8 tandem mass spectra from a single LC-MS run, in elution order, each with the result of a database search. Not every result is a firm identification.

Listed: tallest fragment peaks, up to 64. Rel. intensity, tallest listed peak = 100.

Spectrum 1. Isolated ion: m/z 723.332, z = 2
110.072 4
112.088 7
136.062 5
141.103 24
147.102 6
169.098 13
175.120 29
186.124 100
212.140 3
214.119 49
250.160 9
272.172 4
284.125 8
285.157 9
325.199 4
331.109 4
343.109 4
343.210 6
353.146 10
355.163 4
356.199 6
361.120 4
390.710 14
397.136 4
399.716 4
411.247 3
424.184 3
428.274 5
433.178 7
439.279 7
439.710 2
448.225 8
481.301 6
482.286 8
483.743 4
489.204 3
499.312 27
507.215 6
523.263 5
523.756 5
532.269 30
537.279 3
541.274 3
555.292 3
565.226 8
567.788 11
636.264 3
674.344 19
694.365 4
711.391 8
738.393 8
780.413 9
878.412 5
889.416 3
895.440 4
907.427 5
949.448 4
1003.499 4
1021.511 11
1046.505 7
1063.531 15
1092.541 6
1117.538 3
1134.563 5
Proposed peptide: [TMT6plex]-GTS[Phospho]GPGT[Phospho]ARPR (tentative); else [TMT6plex]-GT[Phospho]SGPGT[Phospho]ARPR (tentative); else [TMT6plex]-GT[Phospho]S[Phospho]GPGTARPR (doubtful)
Too few site-determining ions to place the modification firmly.
Organism: Mus musculus
What each peak is for the first candidate:
110.072 4 "?"
112.088 7 "imm(R-NH3)"
136.062 5 "?"
141.103 24 "?"
147.102 6 "?"
169.098 13 "?"
175.120 29 "y1"
186.124 100 "?"
212.140 3 "?"
214.119 49 "?"
250.160 9 "?"
272.172 4 "y2"
284.125 8 "?"
285.157 9 "?"
325.199 4 "?"
331.109 4 "?"
343.109 4 "?"
343.210 6 "?"
353.146 10 "?"
355.163 4 "?"
356.199 6 "?"
361.120 4 "?"
390.710 14 "?"
397.136 4 "?"
399.716 4 "?"
411.247 3 "y3-NH3"
424.184 3 "?"
428.274 5 "y3"
433.178 7 "?"
439.279 7 "?"
439.710 2 "?"
448.225 8 "?"
481.301 6 "y4-H2O"
482.286 8 "y4-NH3"
483.743 4 "?"
489.204 3 "?"
499.312 27 "y4"
507.215 6 "?"
523.263 5 "?"
523.756 5 "?"
532.269 30 "?"
537.279 3 "?"
541.274 3 "?"
555.292 3 "?"
565.226 8 "?"
567.788 11 "?"
636.264 3 "?"
674.344 19 "prec-H3PO4++"
694.365 4 "?"
711.391 8 "?"
738.393 8 "?"
780.413 9 "?"
878.412 5 "?"
889.416 3 "?"
895.440 4 "?"
907.427 5 "?"
949.448 4 "?"
1003.499 4 "?"
1021.511 11 "?"
1046.505 7 "?"
1063.531 15 "?"
1092.541 6 "?"
1117.538 3 "?"
1134.563 5 "?"

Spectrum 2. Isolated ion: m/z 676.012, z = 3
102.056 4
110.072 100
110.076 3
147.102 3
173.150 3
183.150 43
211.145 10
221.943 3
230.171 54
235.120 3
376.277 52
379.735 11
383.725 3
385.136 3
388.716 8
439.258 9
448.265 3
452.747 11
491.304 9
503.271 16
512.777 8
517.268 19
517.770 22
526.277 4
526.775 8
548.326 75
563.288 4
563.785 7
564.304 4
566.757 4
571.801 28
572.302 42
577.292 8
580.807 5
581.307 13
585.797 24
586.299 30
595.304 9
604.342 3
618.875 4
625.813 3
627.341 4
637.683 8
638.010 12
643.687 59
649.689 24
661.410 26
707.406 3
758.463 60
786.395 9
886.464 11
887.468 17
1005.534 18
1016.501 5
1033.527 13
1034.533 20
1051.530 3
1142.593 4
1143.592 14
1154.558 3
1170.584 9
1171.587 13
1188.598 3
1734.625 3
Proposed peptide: [TMT6plex]-TRYGS[Phospho]QEHPIGDK[TMT6plex] (fairly confident)
Theoretical neutral mass: 2025.0086 Da | Organism: Mus musculus | Stretches of unproven order: T1-G4, S5-E7
What each peak is:
102.056 4 "imm(E)"
110.072 100 "imm(H)"
110.076 3 "?"
147.102 3 "?"
173.150 3 "?"
183.150 43 "int PI-CO"
211.145 10 "int PI"
221.943 3 "?"
230.171 54 "cleaved tag"
235.120 3 "int HP"
376.277 52 "y1"
379.735 11 "y5++"
383.725 3 "?"
385.136 3 "?"
388.716 8 "b5-H3PO4++"
439.258 9 "y6-H2O++"
448.265 3 "y6++"
452.747 11 "b6-H3PO4++"
491.304 9 "y2"
503.271 16 "?"
512.777 8 "?"
517.268 19 "b7-H3PO4++"
517.770 22 "b7-H3PO4++ M+1"
526.277 4 "?"
526.775 8 "?"
548.326 75 "y3"
563.288 4 "?"
563.785 7 "?"
564.304 4 "?"
566.757 4 "?"
571.801 28 "?"
572.302 42 "?"
577.292 8 "?"
580.807 5 "?"
581.307 13 "?"
585.797 24 "b8-H3PO4++"
586.299 30 "b8-H3PO4++ M+1"
595.304 9 "?"
604.342 3 "?"
618.875 4 "?"
625.813 3 "?"
627.341 4 "?"
637.683 8 "?"
638.010 12 "?"
643.687 59 "?"
649.689 24 "?"
661.410 26 "y4"
707.406 3 "b4"
758.463 60 "y5"
786.395 9 "?"
886.464 11 "?"
887.468 17 "?"
1005.534 18 "?"
1016.501 5 "?"
1033.527 13 "b7-H3PO4"
1034.533 20 "?"
1051.530 3 "?"
1142.593 4 "?"
1143.592 14 "?"
1154.558 3 "?"
1170.584 9 "b8-H3PO4"
1171.587 13 "?"
1188.598 3 "?"
1734.625 3 "?"

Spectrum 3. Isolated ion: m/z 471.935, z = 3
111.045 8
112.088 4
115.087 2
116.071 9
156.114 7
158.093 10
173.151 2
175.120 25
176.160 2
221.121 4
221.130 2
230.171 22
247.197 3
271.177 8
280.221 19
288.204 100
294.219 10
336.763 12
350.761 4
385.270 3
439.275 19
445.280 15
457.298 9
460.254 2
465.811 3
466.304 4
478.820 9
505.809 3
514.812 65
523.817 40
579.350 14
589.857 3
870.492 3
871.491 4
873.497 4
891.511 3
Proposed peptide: [TMT6plex]-K[TMT6plex]LS[Phospho]SGDLR (fairly confident); else [TMT6plex]-K[TMT6plex]LSS[Phospho]GDLR (doubtful)
Too few site-determining ions to place the modification firmly.
Theoretical neutral mass: 1412.7794 Da | Organism: Mus musculus | Stretches of unproven order: S3-S4, G5-D6
What each peak is for the first candidate:
111.045 8 "?"
112.088 4 "imm(R-NH3)"
115.087 2 "?"
116.071 9 "?"
156.114 7 "?"
158.093 10 "y1-NH3"
173.151 2 "?"
175.120 25 "y1"
176.160 2 "?"
221.121 4 "?"
221.130 2 "?"
230.171 22 "cleaved tag"
247.197 3 "?"
271.177 8 "y2-NH3"
280.221 19 "?"
288.204 100 "y2"
294.219 10 "b1++"
336.763 12 "?"
350.761 4 "b2++"
385.270 3 "b3-H3PO4++"
439.275 19 "prec-H3PO4+++"
445.280 15 "?"
457.298 9 "b5-H3PO4++"
460.254 2 "y4"
465.811 3 "?"
466.304 4 "?"
478.820 9 "?"
505.809 3 "?"
514.812 65 "b6-H3PO4++"
523.817 40 "?"
579.350 14 "?"
589.857 3 "?"
870.492 3 "?"
871.491 4 "?"
873.497 4 "?"
891.511 3 "?"

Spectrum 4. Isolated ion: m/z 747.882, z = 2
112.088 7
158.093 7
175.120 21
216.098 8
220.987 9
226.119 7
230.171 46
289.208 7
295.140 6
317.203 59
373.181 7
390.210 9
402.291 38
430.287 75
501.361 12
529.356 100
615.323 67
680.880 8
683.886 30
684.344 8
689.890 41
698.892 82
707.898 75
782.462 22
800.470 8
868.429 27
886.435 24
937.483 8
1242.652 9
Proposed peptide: [TMT6plex]-SIVPSS[Phospho]PQSQR (fairly confident)
Theoretical neutral mass: 1493.7442 Da | Organism: Mus musculus | Stretches of unproven order: P4-S6, P7-Q8, S9-Q10
What each peak is:
112.088 7 "imm(R-NH3)"
158.093 7 "y1-NH3"
175.120 21 "y1"
216.098 8 "int QS"
220.987 9 "?"
226.119 7 "int PQ"
230.171 46 "cleaved tag"
289.208 7 "a1"
295.140 6 "?"
317.203 59 "b1"
373.181 7 "y3-NH3"
390.210 9 "y3"
402.291 38 "a2"
430.287 75 "b2"
501.361 12 "a3"
529.356 100 "b3"
615.323 67 "y5"
680.880 8 "?"
683.886 30 "?"
684.344 8 "y6-H3PO4"
689.890 41 "?"
698.892 82 "prec-H3PO4++"
707.898 75 "?"
782.462 22 "b6-H3PO4"
800.470 8 "?"
868.429 27 "y8-H3PO4"
886.435 24 "?"
937.483 8 "?"
1242.652 9 "?"

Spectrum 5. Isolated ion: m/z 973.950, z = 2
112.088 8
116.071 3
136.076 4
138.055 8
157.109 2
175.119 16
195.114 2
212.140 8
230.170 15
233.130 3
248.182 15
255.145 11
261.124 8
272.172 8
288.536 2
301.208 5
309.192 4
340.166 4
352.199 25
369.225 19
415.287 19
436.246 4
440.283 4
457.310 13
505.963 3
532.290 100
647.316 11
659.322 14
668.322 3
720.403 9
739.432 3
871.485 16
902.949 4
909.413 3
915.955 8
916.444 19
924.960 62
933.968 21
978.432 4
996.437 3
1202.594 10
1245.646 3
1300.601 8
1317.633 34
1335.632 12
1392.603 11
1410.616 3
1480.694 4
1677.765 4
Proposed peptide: [TMT6plex]-ARPTTDS[Phospho]FDDYPPR (confident)
Theoretical neutral mass: 1945.8774 Da | Organism: Mus musculus | Stretches of unproven order: P3-D6, F8-D9
What each peak is:
112.088 8 "imm(R-NH3)"
116.071 3 "?"
136.076 4 "imm(Y)"
138.055 8 "?"
157.109 2 "y1-H2O"
175.119 16 "y1"
195.114 2 "int PP"
212.140 8 "?"
230.170 15 "cleaved tag"
233.130 3 "int YP-CO"
248.182 15 "?"
255.145 11 "y2-NH3"
261.124 8 "int YP"
272.172 8 "y2"
288.536 2 "?"
301.208 5 "b1"
309.192 4 "?"
340.166 4 "?"
352.199 25 "y3-NH3"
369.225 19 "y3"
415.287 19 "?"
436.246 4 "?"
440.283 4 "b2-NH3"
457.310 13 "b2"
505.963 3 "?"
532.290 100 "y4"
647.316 11 "y5"
659.322 14 "b10-H3PO4++"
668.322 3 "?"
720.403 9 "?"
739.432 3 "b5-NH3"
871.485 16 "b6"
902.949 4 "?"
909.413 3 "y7"
915.955 8 "?"
916.444 19 "?"
924.960 62 "prec-H3PO4++"
933.968 21 "?"
978.432 4 "y8-H3PO4"
996.437 3 "?"
1202.594 10 "b9-H3PO4"
1245.646 3 "?"
1300.601 8 "?"
1317.633 34 "b10-H3PO4"
1335.632 12 "?"
1392.603 11 "y12-H3PO4"
1410.616 3 "?"
1480.694 4 "b11-H3PO4"
1677.765 4 "?"

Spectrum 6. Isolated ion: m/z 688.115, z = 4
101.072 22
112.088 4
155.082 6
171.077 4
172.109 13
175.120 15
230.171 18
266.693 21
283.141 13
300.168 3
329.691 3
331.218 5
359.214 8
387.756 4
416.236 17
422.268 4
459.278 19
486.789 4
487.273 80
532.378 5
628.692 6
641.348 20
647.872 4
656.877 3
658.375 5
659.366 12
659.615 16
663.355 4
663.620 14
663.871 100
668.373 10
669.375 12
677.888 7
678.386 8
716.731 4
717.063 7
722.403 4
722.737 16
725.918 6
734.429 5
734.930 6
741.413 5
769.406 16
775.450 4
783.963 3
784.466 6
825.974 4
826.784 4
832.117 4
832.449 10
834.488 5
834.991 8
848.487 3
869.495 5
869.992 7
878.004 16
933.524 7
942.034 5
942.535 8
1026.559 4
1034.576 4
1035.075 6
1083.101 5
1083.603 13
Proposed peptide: [TMT6plex]-EGAPGQQSTVLPREES[Phospho]LEK[TMT6plex]R (confident)
Theoretical neutral mass: 2748.4213 Da | Organism: Mus musculus | Stretches of unproven order: P4-G5, Q7-S16
What each peak is:
101.072 22 "imm(Q)"
112.088 4 "imm(R-NH3)"
155.082 6 "int PG"
171.077 4 "?"
172.109 13 "?"
175.120 15 "y1"
230.171 18 "cleaved tag"
266.693 21 "y2++"
283.141 13 "int PGQ"
300.168 3 "?"
329.691 3 "?"
331.218 5 "y3++"
359.214 8 "b1"
387.756 4 "y4++"
416.236 17 "b2"
422.268 4 "y5-H3PO4++"
459.278 19 "a3"
486.789 4 "y6-H3PO4++"
487.273 80 "b3"
532.378 5 "y2"
628.692 6 "?"
641.348 20 "b5"
647.872 4 "?"
656.877 3 "?"
658.375 5 "?"
659.366 12 "?"
659.615 16 "?"
663.355 4 "?"
663.620 14 "prec-H3PO4++++"
663.871 100 "?"
668.373 10 "?"
669.375 12 "?"
677.888 7 "y9-H3PO4++"
678.386 8 "y9-H3PO4++ M+1"
716.731 4 "?"
717.063 7 "?"
722.403 4 "?"
722.737 16 "?"
725.918 6 "?"
734.429 5 "y10-H3PO4++"
734.930 6 "y10-H3PO4++ M+1"
741.413 5 "a6"
769.406 16 "b6"
775.450 4 "?"
783.963 3 "y11-H3PO4++"
784.466 6 "y11-H3PO4++ M+1"
825.974 4 "?"
826.784 4 "?"
832.117 4 "?"
832.449 10 "?"
834.488 5 "y12-H3PO4++"
834.991 8 "y12-H3PO4++ M+1"
848.487 3 "?"
869.495 5 "?"
869.992 7 "?"
878.004 16 "y13-H3PO4++"
933.524 7 "?"
942.034 5 "y14-H3PO4++"
942.535 8 "y14-H3PO4++ M+1"
1026.559 4 "?"
1034.576 4 "y16-H3PO4++"
1035.075 6 "y16-H3PO4++ M+1"
1083.101 5 "y17-H3PO4++"
1083.603 13 "y17-H3PO4++ M+1"

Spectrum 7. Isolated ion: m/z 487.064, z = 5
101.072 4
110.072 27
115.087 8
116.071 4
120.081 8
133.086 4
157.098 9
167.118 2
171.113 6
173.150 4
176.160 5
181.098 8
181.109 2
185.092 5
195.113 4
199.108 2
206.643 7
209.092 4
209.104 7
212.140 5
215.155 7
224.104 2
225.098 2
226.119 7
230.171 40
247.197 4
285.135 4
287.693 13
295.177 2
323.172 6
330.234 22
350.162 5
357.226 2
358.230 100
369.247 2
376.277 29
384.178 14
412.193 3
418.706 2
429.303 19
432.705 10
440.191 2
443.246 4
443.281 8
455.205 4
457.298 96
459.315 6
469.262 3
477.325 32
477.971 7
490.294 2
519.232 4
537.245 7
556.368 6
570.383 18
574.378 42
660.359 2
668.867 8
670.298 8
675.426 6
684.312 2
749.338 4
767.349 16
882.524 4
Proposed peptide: [TMT6plex]-QVLPSGASHFT[Phospho]PPQTPTK[TMT6plex] (leaning); else [TMT6plex]-QVLPSGAS[Phospho]HFTPPQTPTK[TMT6plex] (doubtful)
Too few site-determining ions to place the modification firmly.
Organism: Mus musculus
What each peak is for the first candidate:
101.072 4 "imm(Q)"
110.072 27 "imm(H)"
115.087 8 "?"
116.071 4 "?"
120.081 8 "imm(F)"
133.086 4 "?"
157.098 9 "int PS-CO"
167.118 2 "int PP-CO"
171.113 6 "int TP-CO"
173.150 4 "?"
176.160 5 "?"
181.098 8 "int TP-H2O"
181.109 2 "?"
185.092 5 "int PS"
195.113 4 "int PP"
199.108 2 "int TP"
206.643 7 "?"
209.092 4 "?"
209.104 7 "?"
212.140 5 "?"
215.155 7 "?"
224.104 2 "?"
225.098 2 "int SH"
226.119 7 "int PQ"
230.171 40 "cleaved tag"
247.197 4 "?"
285.135 4 "int HF"
287.693 13 "y3++"
295.177 2 "?"
323.172 6 "int PPQ"
330.234 22 "a1"
350.162 5 "?"
357.226 2 "?"
358.230 100 "b1"
369.247 2 "?"
376.277 29 "y1"
384.178 14 "?"
412.193 3 "?"
418.706 2 "?"
429.303 19 "a2"
432.705 10 "?"
440.191 2 "?"
443.246 4 "?"
443.281 8 "?"
455.205 4 "?"
457.298 96 "b2"
459.315 6 "y2-H2O"
469.262 3 "?"
477.325 32 "y2"
477.971 7 "?"
490.294 2 "y7-H2O++"
519.232 4 "?"
537.245 7 "int PSGASH"
556.368 6 "y3-H2O"
570.383 18 "b3"
574.378 42 "y3"
660.359 2 "?"
668.867 8 "b11-H3PO4++"
670.298 8 "?"
675.426 6 "y4"
684.312 2 "?"
749.338 4 "?"
767.349 16 "?"
882.524 4 "b7"

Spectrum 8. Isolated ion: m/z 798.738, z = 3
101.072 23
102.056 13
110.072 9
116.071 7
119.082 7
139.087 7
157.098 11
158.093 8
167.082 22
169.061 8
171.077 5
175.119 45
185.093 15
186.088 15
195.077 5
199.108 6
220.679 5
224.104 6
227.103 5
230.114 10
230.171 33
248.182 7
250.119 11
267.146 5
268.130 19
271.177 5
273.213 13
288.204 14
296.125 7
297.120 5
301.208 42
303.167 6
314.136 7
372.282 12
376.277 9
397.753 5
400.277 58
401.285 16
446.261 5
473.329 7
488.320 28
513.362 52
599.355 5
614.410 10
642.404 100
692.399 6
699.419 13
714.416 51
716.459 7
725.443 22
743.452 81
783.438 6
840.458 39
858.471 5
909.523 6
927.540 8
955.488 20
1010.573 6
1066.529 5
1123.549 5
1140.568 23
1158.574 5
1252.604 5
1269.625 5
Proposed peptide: [TMT6plex]-AVLETPSTQGQDGS[Phospho]PESLIR (confident)
Theoretical neutral mass: 2393.1678 Da | Organism: Mus musculus | Stretches of unproven order: P6-S7, T8-S14, P15-E16
What each peak is:
101.072 23 "imm(Q)"
102.056 13 "imm(E)"
110.072 9 "?"
116.071 7 "?"
119.082 7 "?"
139.087 7 "?"
157.098 11 "int PS-CO"
158.093 8 "y1-NH3"
167.082 22 "int PS-H2O"
169.061 8 "?"
171.077 5 "?"
175.119 45 "y1"
185.093 15 "int PS"
186.088 15 "int QG"
195.077 5 "?"
199.108 6 "int TP"
220.679 5 "?"
224.104 6 "?"
227.103 5 "int PE"
230.114 10 "int TQ"
230.171 33 "cleaved tag"
248.182 7 "?"
250.119 11 "?"
267.146 5 "?"
268.130 19 "?"
271.177 5 "y2-NH3"
273.213 13 "a1"
288.204 14 "y2"
296.125 7 "int PES-H2O"
297.120 5 "?"
301.208 42 "b1"
303.167 6 "?"
314.136 7 "int PES"
372.282 12 "a2"
376.277 9 "?"
397.753 5 "?"
400.277 58 "b2"
401.285 16 "y3"
446.261 5 "?"
473.329 7 "?"
488.320 28 "y4"
513.362 52 "b3"
599.355 5 "y5-H2O"
614.410 10 "a4"
642.404 100 "b4"
692.399 6 "?"
699.419 13 "?"
714.416 51 "y6"
716.459 7 "?"
725.443 22 "b5-H2O"
743.452 81 "b5"
783.438 6 "y7-H3PO4"
840.458 39 "y8-H3PO4"
858.471 5 "?"
909.523 6 "b7-H2O"
927.540 8 "b7"
955.488 20 "y9-H3PO4"
1010.573 6 "b8-H2O"
1066.529 5 "?"
1123.549 5 "?"
1140.568 23 "y11-H3PO4"
1158.574 5 "?"
1252.604 5 "?"
1269.625 5 "?"

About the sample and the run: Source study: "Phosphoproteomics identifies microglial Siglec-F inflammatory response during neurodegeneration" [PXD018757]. This one is from Mus musculus. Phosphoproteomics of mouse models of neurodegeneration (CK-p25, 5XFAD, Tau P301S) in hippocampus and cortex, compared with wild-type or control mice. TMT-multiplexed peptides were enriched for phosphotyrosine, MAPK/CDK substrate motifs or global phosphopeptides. The sample: method: TMT labelled, phosphopeptide enrichment, LC-MS/MS. Digestion protease: trypsin. Fragmentation was carried out by HCD.